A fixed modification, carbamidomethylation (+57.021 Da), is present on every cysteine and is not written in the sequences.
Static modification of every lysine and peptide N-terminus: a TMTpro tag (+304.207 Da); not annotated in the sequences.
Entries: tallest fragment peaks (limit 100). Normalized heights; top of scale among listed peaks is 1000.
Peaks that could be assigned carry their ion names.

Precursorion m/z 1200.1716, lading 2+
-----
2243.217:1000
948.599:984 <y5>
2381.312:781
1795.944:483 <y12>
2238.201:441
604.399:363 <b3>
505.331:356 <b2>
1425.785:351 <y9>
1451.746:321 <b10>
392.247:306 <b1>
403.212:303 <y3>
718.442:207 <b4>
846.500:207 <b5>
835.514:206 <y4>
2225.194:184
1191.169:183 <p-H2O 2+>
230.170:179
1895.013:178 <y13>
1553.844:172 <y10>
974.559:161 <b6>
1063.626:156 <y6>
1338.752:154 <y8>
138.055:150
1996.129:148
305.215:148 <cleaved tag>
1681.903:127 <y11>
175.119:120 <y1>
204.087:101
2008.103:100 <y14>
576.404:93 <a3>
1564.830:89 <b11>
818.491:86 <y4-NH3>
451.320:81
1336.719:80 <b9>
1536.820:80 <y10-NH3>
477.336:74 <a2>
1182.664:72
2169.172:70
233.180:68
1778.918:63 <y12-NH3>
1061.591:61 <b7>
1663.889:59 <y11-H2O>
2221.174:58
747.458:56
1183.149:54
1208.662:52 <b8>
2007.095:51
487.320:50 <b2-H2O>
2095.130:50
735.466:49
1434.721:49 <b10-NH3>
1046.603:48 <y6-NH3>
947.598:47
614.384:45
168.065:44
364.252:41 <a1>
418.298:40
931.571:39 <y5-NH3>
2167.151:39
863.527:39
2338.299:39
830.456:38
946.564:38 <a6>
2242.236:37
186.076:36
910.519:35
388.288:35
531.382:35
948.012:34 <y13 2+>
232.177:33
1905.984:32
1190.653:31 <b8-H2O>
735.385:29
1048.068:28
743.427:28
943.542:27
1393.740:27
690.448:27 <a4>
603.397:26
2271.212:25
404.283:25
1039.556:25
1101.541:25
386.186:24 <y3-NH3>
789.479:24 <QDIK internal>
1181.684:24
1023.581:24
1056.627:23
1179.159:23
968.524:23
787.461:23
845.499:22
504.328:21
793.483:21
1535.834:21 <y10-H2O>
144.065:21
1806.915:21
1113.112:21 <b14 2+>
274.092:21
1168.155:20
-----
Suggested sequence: SLVNQQSFQDIKPMR
Confidence: very strong
Next best: n/a
Molecular formula: C93[13C]14H177N25[15N]4O30S
Precursor mass error: -0.1 ppm
Explained intensity: 59%
Backbone bonds with an ion: 13 of 14
Neutral mass: 2398.329 Da
Peptide ends: one end was not made by the enzyme
Order taken from the database: P13-M14

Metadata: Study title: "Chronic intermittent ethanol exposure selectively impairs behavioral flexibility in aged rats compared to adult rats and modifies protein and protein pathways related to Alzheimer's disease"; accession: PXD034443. The analysed material came from Rattus norvegicus. Recorded for this sample: material: hippocampus; time: young adult (8 weeks old at start); tmt mix: ethanol gavage and water gavage rats; fraction: 12. enzyme=trypsin. Instrument = Q Exactive HF.